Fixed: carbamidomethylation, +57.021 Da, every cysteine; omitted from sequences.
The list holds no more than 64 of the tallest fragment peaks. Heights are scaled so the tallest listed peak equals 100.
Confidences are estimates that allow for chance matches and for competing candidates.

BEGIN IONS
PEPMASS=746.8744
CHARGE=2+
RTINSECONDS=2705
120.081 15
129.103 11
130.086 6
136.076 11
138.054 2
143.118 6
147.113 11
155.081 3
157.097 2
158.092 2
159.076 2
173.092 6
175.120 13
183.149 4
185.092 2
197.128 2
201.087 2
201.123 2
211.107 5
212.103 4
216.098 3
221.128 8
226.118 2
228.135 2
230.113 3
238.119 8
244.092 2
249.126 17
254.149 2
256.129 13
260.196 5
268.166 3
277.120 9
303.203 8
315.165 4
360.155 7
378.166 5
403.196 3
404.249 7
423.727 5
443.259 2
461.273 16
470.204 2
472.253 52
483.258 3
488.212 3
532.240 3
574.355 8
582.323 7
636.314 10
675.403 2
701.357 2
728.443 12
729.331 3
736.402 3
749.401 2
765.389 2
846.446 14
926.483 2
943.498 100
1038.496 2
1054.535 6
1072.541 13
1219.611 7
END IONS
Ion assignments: 175.120 y1 +R | 636.314 y6 | 749.401 y7 +L | 846.446 y8 +P | 423.727 y8(2+) | 943.498 y9 +P | 472.253 y9(2+) | 1072.541 y10 +E | 1219.611 y11 +F | 173.092 b2 +AT | 158.092 y1-NH3 | 1054.535 y10-H2O | 155.081 b2-H2O | 256.129 b3-H2O | 403.196 b4-H2O | 532.240 b5-H2O | 221.128 internal TF-CO | 249.126 internal TF | 268.166 internal PLG | 277.120 internal FE | 315.165 internal LGSG | 360.155 internal TFE-H2O | 378.166 internal TFE | 120.081 imm(F) | 136.076 imm(Y)
Interpretation: ATTFEPPLGSGPYR (confident)
Modified residues: none; Chemical formula: C68H101N17O21; Cleavages seen: 8 of 13; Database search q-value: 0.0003; Neutral mass: 1491.734 Da; Stretches of unproven order: A1-T2, G9-Y13

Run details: Digest: trypsin. Instrument: Q Exactive Plus, HCD.